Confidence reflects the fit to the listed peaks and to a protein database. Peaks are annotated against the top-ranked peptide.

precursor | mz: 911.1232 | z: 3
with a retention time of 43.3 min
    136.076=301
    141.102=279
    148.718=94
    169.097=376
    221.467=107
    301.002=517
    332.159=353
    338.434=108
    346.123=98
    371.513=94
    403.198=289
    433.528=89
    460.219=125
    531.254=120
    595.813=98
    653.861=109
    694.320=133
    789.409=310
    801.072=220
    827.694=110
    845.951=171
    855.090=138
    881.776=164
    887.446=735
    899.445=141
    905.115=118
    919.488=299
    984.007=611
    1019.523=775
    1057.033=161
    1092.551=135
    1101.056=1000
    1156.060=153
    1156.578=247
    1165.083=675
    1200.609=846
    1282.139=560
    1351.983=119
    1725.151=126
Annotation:
136.08 immonium Y
141.10 a2
169.10 b2
332.16 b3
403.20 b4
460.22 internal-PYAQ
531.25 b5
694.32 b6
789.41 y13++
845.95 y14++
855.09 y21+++
887.45 y22+++
905.12 p-H2O+++
919.49 y15++
984.01 y16++
1019.52 y17++
1092.55 y18-NH3++
1101.06 y18++
1156.58 y19-NH3++
1165.08 y19++
1200.61 y20++
1282.14 y21++
Hits:
1) APYAQYAEFLSK[Lactyl]NHRPVTQRPDA - 0.40

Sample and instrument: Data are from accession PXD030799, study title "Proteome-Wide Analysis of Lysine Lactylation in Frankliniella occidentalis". The biological source of the sample is Frankliniella sp. BIOUG14947-G11. Whole thrips ground in liquid nitrogen, urea lysis, TCA precipitation, trypsin digestion, anti-L-lactyllysine antibody immunoaffinity enrichment; nanoLC reversed-phase C18, 60 min gradient, Orbitrap data-dependent MS/MS (HCD). Sample details: material: whole insect; extract: anti-lactyllysine immunoaffinity enrichment. Peptides were produced with trypsin as the protease. Fragmentation: HCD; instrument: Q Exactive HF.